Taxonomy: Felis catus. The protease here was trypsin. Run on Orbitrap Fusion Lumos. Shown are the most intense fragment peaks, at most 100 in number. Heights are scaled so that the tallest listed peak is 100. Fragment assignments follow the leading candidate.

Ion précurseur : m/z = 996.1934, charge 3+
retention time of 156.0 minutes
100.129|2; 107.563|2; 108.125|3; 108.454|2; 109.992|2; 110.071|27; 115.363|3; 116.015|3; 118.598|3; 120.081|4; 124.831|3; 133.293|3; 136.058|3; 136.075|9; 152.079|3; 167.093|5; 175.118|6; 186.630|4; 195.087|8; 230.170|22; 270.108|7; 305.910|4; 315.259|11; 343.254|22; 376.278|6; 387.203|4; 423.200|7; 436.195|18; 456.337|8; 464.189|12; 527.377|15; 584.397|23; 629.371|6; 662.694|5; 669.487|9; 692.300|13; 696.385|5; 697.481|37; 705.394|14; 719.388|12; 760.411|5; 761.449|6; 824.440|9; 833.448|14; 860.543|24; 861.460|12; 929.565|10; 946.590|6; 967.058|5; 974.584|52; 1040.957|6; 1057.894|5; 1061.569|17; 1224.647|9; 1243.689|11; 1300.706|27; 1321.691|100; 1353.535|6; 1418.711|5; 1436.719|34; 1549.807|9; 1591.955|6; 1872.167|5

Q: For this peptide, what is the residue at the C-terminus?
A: R, that is, arginine.

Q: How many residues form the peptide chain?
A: The peptide is 27 residues long.

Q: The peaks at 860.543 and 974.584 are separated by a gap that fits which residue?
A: A difference of 114.041 is observed; it matches asparagine (N), residue mass 114.043.

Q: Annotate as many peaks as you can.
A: y1 +R (175.118); y7 (629.371); y8 +M (760.411); y9 +T (861.460); y11 +SL (1061.569); y12 +Y (1224.647); y13 +P (1321.691); y14 +D (1436.719); y15 +I (1549.807); b1 +(tmt)-I (343.254); b2 +L (456.337); b3 +A (527.377); b4 +G (584.397); b5 +L (697.481); b6 +Y (860.543); b7 +N (974.584); b10 +PGD (1243.689); b11 +G (1300.706); b12(2+) +H (719.388); b14(2+) +ID (833.448); y14-H2O (1418.711); b14-H2O(2+) (824.440); a1 (315.259); a5 (669.487); a7 (946.590); internal-GH-CO (167.093); internal-GH (195.087); internal-PGD (270.108); internal-MALA (387.203); internal-DGHI (423.200); internal-PGDGH (464.189); imm(H) (110.071); imm(Y) (136.075); whole tag (230.170)

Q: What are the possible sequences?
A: (tmt)-ILAGLYNPGDGHIDPYSLTMALAAGAR (0.99)

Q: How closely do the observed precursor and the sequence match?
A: Theory gives m/z 996.1934; the error is then 0.0 ppm.

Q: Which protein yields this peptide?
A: Dimethylglycine dehydrogenase (DMGDH, A0ABI7YBQ1), residues 179 to 205.

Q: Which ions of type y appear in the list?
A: y1, y7, y8, y9, y11, y12, y13, y14 and y15.

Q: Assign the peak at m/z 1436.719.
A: Ion y14 is the peak at m/z 1436.719: the last 14 residues (DPYSLTMALAAGAR), charge 1+.